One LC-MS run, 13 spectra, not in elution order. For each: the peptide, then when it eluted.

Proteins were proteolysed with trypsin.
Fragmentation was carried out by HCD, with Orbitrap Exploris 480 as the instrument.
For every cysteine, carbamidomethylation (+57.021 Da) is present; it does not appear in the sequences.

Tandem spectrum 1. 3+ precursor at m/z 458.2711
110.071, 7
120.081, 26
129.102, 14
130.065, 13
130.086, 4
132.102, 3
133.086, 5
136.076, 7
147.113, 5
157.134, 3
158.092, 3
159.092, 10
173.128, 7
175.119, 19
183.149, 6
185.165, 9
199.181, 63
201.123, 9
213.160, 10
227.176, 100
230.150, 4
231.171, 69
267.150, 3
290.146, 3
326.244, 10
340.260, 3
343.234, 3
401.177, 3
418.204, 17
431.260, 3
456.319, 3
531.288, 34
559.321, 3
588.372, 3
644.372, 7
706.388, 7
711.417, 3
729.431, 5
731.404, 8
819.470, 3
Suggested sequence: TKLIWSILQDR [0.99]
Labelled peaks: y1-NH3 (158.092); imm(W) (159.092); y1 (175.119); b2 (230.150); y2 (290.146); b3 (343.234); y3-NH3 (401.177); y3 (418.204); b4 (456.319); y4 (531.288); y5 (644.372); b6-H2O (711.417); b6 (729.431); y6 (731.404)
Retention time: 64.9 min

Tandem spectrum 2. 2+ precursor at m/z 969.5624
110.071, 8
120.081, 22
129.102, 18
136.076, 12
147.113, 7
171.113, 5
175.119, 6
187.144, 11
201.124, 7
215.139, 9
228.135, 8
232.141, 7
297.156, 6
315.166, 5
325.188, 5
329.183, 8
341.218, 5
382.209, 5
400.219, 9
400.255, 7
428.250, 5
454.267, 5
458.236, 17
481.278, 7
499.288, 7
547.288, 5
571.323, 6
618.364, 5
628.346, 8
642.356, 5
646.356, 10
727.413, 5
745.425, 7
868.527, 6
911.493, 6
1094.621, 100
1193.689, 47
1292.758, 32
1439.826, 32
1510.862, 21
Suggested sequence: VGSALAFVVPEILALPEGR [0.90]
Labelled peaks: imm(F) (120.081); a2 (129.102); y1 (175.119); y2 (232.141); b4-H2O (297.156); b4 (315.166); internal GSAL (329.183); a5 (400.255); b5 (428.250); y4 (458.236); b6-H2O (481.278); b6 (499.288); y5 (571.323); a7 (618.364); b7-H2O (628.346); y6 (642.356); b7 (646.356); b8-H2O (727.413); b8 (745.425); y8 (868.527); y10 (1094.621); y11 (1193.689); y12 (1292.758); y13 (1439.826); y14 (1510.862)
Retention time: 78.8 min

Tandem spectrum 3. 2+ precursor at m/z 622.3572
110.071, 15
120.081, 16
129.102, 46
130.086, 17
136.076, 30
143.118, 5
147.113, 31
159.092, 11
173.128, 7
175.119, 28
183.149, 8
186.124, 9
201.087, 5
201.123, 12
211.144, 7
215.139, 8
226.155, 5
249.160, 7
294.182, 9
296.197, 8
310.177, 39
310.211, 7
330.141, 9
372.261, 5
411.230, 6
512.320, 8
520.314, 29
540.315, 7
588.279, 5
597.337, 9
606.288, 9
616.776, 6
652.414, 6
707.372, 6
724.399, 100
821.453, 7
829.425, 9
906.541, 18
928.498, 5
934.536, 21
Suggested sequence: REILPDPIYK [0.99]
Labelled peaks: y1-H2O (129.102); y1-NH3 (130.086); imm(Y) (136.076); y1 (147.113); internal LP-CO (183.149); internal LP (211.144); y2 (310.177); b7++ (411.230); b4 (512.320); y4 (520.314); b6-NH3 (707.372); b6 (724.399); b7 (821.453); a8 (906.541); b8 (934.536)
Retention time: 54.5 min

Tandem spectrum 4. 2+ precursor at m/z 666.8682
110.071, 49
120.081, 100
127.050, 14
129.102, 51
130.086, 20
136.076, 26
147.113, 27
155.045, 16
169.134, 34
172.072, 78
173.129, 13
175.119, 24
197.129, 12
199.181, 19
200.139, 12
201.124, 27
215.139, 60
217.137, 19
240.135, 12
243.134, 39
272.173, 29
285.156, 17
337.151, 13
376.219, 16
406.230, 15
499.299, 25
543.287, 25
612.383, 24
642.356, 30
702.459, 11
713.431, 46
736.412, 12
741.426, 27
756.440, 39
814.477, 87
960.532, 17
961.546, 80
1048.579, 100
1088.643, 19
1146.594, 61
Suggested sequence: GNLSFTTINLPR [0.99]
Labelled peaks: imm(F) (120.081); b2-NH3 (155.045); b2 (172.072); internal LS-CO (173.129); y1 (175.119); internal TI-H2O (197.129); internal LS (201.124); internal TI (215.139); y2 (272.173); b3 (285.156); y4 (499.299); y5 (612.383); y6 (713.431); y7 (814.477); y8 (961.546); y9 (1048.579)
Retention time: 63.9 min

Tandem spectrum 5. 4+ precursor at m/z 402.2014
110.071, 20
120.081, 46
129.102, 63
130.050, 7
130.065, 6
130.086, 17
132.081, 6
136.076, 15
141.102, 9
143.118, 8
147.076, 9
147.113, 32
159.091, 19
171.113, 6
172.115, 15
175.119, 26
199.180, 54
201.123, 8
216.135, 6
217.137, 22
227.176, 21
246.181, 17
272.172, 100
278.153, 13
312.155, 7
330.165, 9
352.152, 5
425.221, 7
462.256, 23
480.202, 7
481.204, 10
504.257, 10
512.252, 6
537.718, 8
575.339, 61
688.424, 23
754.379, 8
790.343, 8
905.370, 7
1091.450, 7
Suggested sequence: SKDETYKLESFMK [0.99]
Labelled peaks: imm(F) (120.081); y1-H2O (129.102); y1-NH3 (130.086); imm(Y) (136.076); y1 (147.113); b2 (216.135); y2 (278.153); internal LES-H2O (312.155); internal LES (330.165); y3 (425.221); y4 (512.252); y6 (754.379)
Retention time: 52.4 min

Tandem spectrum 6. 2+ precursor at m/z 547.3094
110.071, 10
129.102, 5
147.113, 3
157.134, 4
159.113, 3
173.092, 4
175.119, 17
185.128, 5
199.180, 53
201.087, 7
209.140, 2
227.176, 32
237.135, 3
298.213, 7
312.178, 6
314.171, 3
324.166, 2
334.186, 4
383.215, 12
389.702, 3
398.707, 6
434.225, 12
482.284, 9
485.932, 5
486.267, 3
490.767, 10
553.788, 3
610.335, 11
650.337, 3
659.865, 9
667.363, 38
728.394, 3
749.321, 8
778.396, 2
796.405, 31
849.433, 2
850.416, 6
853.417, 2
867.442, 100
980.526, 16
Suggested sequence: ILAEGQVAHR [0.99]
Labelled peaks: imm(H) (110.071); internal LA-CO (157.134); internal AE-CO (173.092); y1 (175.119); internal LA (185.128); a2 (199.180); internal AE (201.087); b2 (227.176); b3 (298.213); y2 (312.178); internal LAE (314.171); y6++ (334.186); y3 (383.215); y7-H2O++ (389.702); y7++ (398.707); y8++ (434.225); y4 (482.284); y9++ (490.767); y6-NH3 (650.337); y6 (667.363); y7-H2O (778.396); y7 (796.405); y8-H2O (849.433); y8-NH3 (850.416); y8 (867.442); y9 (980.526)
Retention time: 38.5 min

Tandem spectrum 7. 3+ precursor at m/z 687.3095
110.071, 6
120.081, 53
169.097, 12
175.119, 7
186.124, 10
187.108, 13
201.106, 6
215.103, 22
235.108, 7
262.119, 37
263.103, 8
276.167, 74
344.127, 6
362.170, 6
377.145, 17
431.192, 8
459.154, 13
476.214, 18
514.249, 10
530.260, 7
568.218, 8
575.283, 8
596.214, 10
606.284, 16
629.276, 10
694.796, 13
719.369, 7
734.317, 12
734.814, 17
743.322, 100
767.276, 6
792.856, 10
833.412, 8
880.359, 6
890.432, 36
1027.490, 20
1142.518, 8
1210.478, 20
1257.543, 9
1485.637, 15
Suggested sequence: VDFNVPMDDHGNITNDTR [0.99]
Labelled peaks: imm(H) (110.071); imm(F) (120.081); y1 (175.119); a2 (187.108); b2 (215.103); internal DF-CO (235.108); internal FN (262.119); internal DF (263.103); y2 (276.167); internal PMD (344.127); b3 (362.170); internal DFN (377.145); internal PMDD (459.154); b4 (476.214); y9++ (514.249); b5 (575.283); internal PMDDH (596.214); y5 (606.284); y11++ (629.276); y12++ (694.796); y6 (719.369); y13-H2O++ (734.317); y13-NH3++ (734.814); y13++ (743.322); y14++ (792.856); y7 (833.412); y8 (890.432); y9 (1027.490); y10 (1142.518); b11-NH3 (1210.478); y11 (1257.543); y13 (1485.637)
Retention time: 56.0 min

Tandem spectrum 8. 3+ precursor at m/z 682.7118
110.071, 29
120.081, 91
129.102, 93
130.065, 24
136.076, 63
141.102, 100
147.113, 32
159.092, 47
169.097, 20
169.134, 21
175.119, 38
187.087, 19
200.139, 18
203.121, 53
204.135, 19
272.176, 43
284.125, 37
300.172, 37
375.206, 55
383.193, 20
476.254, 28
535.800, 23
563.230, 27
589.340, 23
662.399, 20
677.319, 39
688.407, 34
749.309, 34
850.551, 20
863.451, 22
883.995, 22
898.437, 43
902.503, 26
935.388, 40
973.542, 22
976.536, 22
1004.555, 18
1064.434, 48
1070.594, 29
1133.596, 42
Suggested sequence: IKEEYLSLPADVVITPMK [0.99]
Labelled peaks: y1-H2O (129.102); imm(Y) (136.076); y1 (147.113); internal PAD (284.125); y3 (375.206); internal PADV (383.193); y4 (476.254); y10++ (535.800); y5 (589.340); y6 (688.407); b7 (863.451); y8 (902.503); y9 (973.542); b8 (976.536); y10 (1070.594)
Retention time: 67.4 min

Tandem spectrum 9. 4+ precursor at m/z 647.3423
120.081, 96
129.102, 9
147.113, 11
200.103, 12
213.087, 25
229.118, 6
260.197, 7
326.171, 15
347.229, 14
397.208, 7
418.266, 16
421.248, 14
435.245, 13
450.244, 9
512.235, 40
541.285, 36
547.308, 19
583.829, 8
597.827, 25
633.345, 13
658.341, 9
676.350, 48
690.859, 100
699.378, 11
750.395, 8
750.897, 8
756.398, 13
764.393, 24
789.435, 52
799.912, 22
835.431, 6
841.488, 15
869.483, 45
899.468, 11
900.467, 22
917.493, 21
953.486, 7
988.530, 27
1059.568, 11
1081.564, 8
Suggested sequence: KRGELDGLPDLADFAAQLEEASLK [0.99]
Labelled peaks: imm(F) (120.081); y1-H2O (129.102); y1 (147.113); internal AQ (200.103); internal PD (213.087); internal LD (229.118); y2 (260.197); internal LPD (326.171); y3 (347.229); internal PDLA (397.208); y4 (418.266); b8++ (435.245); y8-H2O++ (450.244); internal PDLAD (512.235); b10++ (541.285); y5 (547.308); b11++ (597.827); b12++ (633.345); y6-H2O (658.341); y6 (676.350); b13++ (690.859); b6 (699.378); b7 (756.398); b14++ (764.393); y7 (789.435); b15++ (799.912); b16++ (835.431); a8 (841.488); b8 (869.483); b17++ (899.468); y8-NH3 (900.467); y8 (917.493); y9 (988.530); y10 (1059.568); b10 (1081.564)
Retention time: 74.8 min

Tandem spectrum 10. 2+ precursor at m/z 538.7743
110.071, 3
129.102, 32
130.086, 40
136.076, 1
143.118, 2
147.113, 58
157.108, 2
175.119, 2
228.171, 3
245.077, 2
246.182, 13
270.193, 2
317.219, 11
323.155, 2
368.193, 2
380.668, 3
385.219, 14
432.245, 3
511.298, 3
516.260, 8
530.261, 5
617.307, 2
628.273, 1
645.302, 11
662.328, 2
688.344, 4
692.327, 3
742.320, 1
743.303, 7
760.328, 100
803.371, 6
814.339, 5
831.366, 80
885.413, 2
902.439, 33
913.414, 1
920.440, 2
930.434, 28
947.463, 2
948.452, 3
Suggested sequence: RLDMEDAVK [0.99]
Labelled peaks: y1-H2O (129.102); y1-NH3 (130.086); y1 (147.113); y2-H2O (228.171); internal ED (245.077); y2 (246.182); b2 (270.193); y3 (317.219); b5++ (323.155); b3-NH3 (368.193); b6++ (380.668); b3 (385.219); y4 (432.245); b4 (516.260); precursor-NH3++ (530.261); a5 (617.307); b5-NH3 (628.273); b5 (645.302); y6 (692.327); b6-H2O (742.320); b6-NH3 (743.303); b6 (760.328); a7 (803.371); b7-NH3 (814.339); b7 (831.366); a8 (902.439); b8-NH3 (913.414); y8 (920.440); b8 (930.434)
Retention time: 44.8 min

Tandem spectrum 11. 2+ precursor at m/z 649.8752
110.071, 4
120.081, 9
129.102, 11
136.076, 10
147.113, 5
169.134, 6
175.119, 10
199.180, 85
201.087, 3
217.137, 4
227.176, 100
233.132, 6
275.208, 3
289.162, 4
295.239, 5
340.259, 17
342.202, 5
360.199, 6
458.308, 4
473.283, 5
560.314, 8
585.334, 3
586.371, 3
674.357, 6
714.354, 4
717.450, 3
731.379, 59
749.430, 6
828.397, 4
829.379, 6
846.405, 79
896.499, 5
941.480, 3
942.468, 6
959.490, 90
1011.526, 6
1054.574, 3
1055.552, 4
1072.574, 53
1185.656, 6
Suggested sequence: ILILDGNSLANR [0.99]
Labelled peaks: y1 (175.119); a2 (199.180); b2 (227.176); y2 (289.162); b3 (340.259); internal ILD (342.202); y3 (360.199); y4 (473.283); y5 (560.314); y6 (674.357); y7-NH3 (714.354); y7 (731.379); y8-H2O (828.397); y8-NH3 (829.379); y8 (846.405); y9-H2O (941.480); y9-NH3 (942.468); y9 (959.490); y10-NH3 (1055.552); y10 (1072.574); y11 (1185.656)
Probably mixed in: TGQDFYQGLLR [z=2] - y4 (458.308); y5 (586.371); y6 (749.430); y7 (896.499); y8 (1011.526)
Retention time: 60.9 min

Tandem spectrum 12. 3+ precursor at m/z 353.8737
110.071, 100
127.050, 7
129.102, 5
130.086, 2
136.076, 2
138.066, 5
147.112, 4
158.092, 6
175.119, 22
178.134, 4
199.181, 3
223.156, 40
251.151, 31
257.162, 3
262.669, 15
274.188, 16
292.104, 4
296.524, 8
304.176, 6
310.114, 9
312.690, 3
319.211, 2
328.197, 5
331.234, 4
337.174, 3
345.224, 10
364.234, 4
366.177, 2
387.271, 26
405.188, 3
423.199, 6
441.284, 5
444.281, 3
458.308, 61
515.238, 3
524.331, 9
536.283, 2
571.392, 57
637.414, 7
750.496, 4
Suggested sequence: GDHLIHIVR [0.99]
Labelled peaks: imm(H) (110.071); y1-NH3 (158.092); y1 (175.119); internal HL-CO (223.156); internal HL (251.151); y2-NH3 (257.162); y4++ (262.669); y2 (274.188); b3-H2O (292.104); y7+++ (296.524); b3 (310.114); y5++ (319.211); b6++ (337.174); internal HLI (364.234); internal DHL (366.177); y3 (387.271); b4-H2O (405.188); b4 (423.199); y7++ (444.281); y4 (524.331); b5 (536.283); y5 (637.414); y6 (750.496)
Retention time: 44.6 min

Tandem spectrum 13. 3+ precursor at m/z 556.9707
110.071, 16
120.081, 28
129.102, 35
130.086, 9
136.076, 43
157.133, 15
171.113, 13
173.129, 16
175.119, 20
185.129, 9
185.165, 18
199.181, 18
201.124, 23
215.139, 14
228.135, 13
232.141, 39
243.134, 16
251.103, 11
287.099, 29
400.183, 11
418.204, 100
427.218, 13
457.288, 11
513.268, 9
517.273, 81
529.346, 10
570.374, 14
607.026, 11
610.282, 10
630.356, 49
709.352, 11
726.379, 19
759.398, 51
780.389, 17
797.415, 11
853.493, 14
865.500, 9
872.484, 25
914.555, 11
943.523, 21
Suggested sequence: DGNLLNVAIELVGEGR [0.99]
Labelled peaks: internal AI-CO (157.133); internal VA (171.113); y1 (175.119); internal AI (185.129); internal IE-CO (215.139); internal NL (228.135); y2 (232.141); internal IE (243.134); b3 (287.099); b4 (400.183); y4 (418.204); b5 (513.268); y5 (517.273); b6-NH3 (610.282); y6 (630.356); b7-NH3 (709.352); b7 (726.379); y7 (759.398); b8-NH3 (780.389); b8 (797.415); y8 (872.484); y9 (943.523)
Retention time: 78.3 min